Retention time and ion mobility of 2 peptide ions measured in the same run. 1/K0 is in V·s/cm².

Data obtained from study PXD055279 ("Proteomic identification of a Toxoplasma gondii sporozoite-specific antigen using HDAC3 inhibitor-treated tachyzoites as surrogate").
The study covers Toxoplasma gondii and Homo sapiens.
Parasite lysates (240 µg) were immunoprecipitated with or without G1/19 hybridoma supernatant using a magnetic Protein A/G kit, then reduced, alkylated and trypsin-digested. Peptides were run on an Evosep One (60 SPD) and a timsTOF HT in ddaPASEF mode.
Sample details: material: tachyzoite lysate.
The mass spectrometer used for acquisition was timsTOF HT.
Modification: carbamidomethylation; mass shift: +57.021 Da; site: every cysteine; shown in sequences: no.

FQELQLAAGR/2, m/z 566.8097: 9.0 min, 1/K0 0.883
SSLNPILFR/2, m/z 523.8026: 12.0 min, 1/K0 0.871